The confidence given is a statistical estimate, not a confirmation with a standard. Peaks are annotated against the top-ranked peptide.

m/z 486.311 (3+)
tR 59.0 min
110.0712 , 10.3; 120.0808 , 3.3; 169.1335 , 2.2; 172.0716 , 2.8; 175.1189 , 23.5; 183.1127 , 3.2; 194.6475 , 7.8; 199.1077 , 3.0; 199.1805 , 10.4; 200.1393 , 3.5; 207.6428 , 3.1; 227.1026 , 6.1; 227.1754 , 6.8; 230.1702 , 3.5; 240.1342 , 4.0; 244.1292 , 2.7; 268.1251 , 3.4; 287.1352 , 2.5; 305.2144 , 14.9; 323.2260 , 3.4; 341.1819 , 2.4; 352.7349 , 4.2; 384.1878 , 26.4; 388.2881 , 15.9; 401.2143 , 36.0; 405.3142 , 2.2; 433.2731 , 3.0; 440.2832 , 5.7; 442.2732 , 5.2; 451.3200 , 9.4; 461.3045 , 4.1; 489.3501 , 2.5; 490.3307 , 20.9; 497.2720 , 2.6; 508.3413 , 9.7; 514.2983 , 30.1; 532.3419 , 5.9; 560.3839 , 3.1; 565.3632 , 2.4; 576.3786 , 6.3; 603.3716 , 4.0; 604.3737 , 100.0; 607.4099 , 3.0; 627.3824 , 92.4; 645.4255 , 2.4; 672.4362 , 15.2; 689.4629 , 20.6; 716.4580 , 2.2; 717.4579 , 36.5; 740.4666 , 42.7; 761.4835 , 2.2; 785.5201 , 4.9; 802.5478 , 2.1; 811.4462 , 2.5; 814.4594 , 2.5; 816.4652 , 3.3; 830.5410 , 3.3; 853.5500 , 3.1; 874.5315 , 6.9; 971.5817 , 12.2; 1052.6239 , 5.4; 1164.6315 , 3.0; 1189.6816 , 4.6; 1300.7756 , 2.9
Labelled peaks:
175.1189: y1 +R
401.2143: y3 +PE
514.2983: y4 +I
627.3824: y5 +L
740.4666: y6 +I
853.5500: y7 +I
490.3307: b2 +K[TMTpro]G
604.3737: b3 +N
717.4579: b4 +I
830.5410: b5 +I
287.1352: y2-NH3
384.1878: y3-NH3
497.2720: y4-NH3
405.3142: a1
576.3786: a3
689.4629: a4
802.5478: a5
172.0716: int(GN)
199.1077: int(PE-CO)
199.1805: int(II-CO)
227.1026: int(PE)
227.1754: int(II)
305.2144: tag ion
Putative IDs:
  K[TMTpro]GNIILIPER: 0.98
Modified residues: a TMTpro tag on K1 | Formula: C60[13C]7H118N16[15N]2O17 | Explained intensity: 71% | Bond coverage: 7 of 9 | Protein match: Phospholipid phosphatase-related protein type 4 (Plppr4, Q7TMB7) | Residues: 734-743 | Order taken from the database: K1-G2, P8-E9

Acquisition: The sample comes from Rattus norvegicus. Experimental condition: material: hippocampus; time: young adult (8 weeks old at start); tmt mix: ethanol gavage and water gavage rats; fraction: 5. Digest: trypsin. Instrument | Q Exactive HF.